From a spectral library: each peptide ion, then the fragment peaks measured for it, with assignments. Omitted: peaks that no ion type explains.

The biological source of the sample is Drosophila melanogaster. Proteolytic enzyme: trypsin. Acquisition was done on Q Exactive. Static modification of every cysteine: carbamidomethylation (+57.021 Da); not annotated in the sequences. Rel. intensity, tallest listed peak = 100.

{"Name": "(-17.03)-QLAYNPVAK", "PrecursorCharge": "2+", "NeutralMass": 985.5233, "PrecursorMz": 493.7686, "mass": [129.102, 130.086, 136.076, 147.113, 197.129, 200.140, 207.113, 218.150, 225.123, 235.108, 268.165, 278.114, 300.192, 311.171, 317.219, 414.272, 528.314, 691.373, 745.381, 762.407], "ab": [9, 6, 100, 13, 33, 6, 24, 19, 4, 5, 15, 15, 40, 11, 4, 76, 48, 17, 13, 23], "ann": ["y1-H2O", "y1-NH3", "imm(Y)", "y1", "a2", "y2-H2O", "b2-H2O", "y2", "b2", "int(AY)", "a3", "int(YN)", "y3-NH3", "int(NPV)", "y3", "y4", "y5", "y6", "y7-NH3", "y7"]}
How sure: 99%

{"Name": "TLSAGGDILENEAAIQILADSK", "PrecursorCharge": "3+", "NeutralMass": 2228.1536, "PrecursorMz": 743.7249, "mass": [102.055, 129.102, 147.113, 185.128, 187.144, 197.129, 215.139, 226.082, 234.144, 242.150, 244.093, 349.171, 420.209, 533.291, 602.276, 646.377, 697.344, 715.362, 757.412, 774.436, 887.516, 958.566, 1029.584], "ab": [24, 18, 15, 10, 100, 34, 40, 16, 57, 22, 15, 23, 48, 42, 17, 48, 9, 16, 13, 61, 35, 33, 38], "ann": ["imm(E)", "y1-H2O", "y1", "int(AI)", "a2", "b2-H2O", "b2", "int(EN-H2O)", "y2", "int(IQ)", "int(EN)", "y3", "y4", "y5", "b7", "y6", "b8-H2O", "b8", "y7-NH3", "y7", "y8", "y9", "y10"]}
How sure: 99%